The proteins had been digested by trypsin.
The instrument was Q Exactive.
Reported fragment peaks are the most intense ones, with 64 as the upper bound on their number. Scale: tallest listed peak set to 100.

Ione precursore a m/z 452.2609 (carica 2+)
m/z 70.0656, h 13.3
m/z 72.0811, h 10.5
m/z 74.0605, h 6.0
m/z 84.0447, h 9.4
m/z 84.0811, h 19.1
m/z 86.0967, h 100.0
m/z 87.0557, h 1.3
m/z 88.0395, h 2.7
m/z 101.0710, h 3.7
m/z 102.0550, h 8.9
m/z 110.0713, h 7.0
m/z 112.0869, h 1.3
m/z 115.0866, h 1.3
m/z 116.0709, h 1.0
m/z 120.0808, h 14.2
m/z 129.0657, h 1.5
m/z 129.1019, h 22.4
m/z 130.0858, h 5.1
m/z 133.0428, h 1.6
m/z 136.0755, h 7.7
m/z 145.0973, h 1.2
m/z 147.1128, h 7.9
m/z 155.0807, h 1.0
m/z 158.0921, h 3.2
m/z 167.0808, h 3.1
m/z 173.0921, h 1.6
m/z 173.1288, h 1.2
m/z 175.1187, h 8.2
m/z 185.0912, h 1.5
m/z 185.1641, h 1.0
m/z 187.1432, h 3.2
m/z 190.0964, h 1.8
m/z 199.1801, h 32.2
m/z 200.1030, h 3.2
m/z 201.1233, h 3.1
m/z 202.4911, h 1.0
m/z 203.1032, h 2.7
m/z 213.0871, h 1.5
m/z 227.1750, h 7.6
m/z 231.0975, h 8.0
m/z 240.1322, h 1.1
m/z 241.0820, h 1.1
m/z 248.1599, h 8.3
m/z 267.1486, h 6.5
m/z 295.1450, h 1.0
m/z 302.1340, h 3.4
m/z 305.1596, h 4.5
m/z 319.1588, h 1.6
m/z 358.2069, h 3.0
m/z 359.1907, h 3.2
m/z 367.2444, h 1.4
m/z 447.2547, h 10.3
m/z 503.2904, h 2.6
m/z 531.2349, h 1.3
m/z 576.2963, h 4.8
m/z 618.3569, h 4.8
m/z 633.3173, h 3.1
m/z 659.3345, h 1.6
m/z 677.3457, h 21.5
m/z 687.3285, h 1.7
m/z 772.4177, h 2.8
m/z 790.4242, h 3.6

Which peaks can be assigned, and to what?
y1 147.1128, y2 248.1599, y4 447.2547, y5 576.2963, y6 677.3457, y7 790.4242, b2 227.1750, y1-H2O 129.1019, y1-NH3 130.0858, y3-H2O 358.2069, y3-NH3 359.1907, y6-H2O 659.3345, y7-H2O 772.4177, a2 199.1801, int(AQ) 200.1030, int(TE-CO) 203.1032, int(TE-H2O) 213.0871, int(TE) 231.0975, int(TEA) 302.1340, immonium T 74.0605, immonium E-H2O 84.0447, immonium K-NH3 84.0811, immonium L/I 86.0967, immonium Q 101.0710, immonium E 102.0550

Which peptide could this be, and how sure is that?
LLTEAQTK, 99%

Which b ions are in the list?
b2.